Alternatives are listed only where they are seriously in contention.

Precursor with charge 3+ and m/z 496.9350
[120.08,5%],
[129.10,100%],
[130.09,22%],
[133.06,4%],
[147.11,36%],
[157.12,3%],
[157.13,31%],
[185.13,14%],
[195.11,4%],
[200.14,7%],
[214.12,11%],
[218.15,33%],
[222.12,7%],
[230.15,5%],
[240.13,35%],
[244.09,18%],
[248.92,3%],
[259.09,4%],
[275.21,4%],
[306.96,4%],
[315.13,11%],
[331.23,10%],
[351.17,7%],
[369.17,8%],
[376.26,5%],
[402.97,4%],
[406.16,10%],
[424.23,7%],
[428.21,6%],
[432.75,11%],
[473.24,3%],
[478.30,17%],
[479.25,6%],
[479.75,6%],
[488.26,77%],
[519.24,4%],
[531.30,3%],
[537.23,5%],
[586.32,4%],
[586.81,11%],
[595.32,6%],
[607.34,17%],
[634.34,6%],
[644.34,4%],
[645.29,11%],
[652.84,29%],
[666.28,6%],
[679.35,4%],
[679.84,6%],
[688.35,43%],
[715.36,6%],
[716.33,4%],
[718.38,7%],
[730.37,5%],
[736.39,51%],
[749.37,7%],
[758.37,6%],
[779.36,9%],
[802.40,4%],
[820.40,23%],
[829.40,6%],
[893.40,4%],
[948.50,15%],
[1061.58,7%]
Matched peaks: 147.11: y1 | 275.21: y2 | 376.26: y3 | 634.34: y5 | 749.37: y6 | 820.40: y7 | 948.50: y8 | 1061.58: y9 | 531.30: y9 2+ | 595.32: y10 2+ | 652.84: y11 2+ | 688.35: y12 2+ | 185.13: b2 | 428.21: b4 | 129.10: y1-H2O | 130.09: y1-NH3 | 802.40: y7-H2O | 586.32: y10-H2O 2+ | 586.81: y10-NH3 2+ | 679.35: y12-H2O 2+ | 679.84: y12-NH3 2+ | 157.13: a2 | 315.13: ADQ internal
Possible sequences:
- LADQLKADEETKK	0.99
Mods: none
Bond coverage: 11 of 12
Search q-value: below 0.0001
From protein: Glycine--tRNA ligase beta subunit (glyS, A0ABM5LYU8)
Residues: 372-384
Organism: Bacillus atrophaeus
Measured neutral mass: 1487.783 Da
Likely interfering peptide: EKEEFIAK [z=2] - 218.15: y2 | 331.23: y3 | 478.30: y4 | 607.34: y5 | 736.39: y6

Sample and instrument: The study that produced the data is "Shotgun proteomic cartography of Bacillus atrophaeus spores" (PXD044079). The sample was prepared from Bacillus atrophaeus ATCC 9372. Experimental condition: strain: ATCC 9372; material: spores; extract: SDS-PAGE single band, trypsin digest. The protein sample was treated with trypsin for digestion. Data were collected on Q Exactive HF.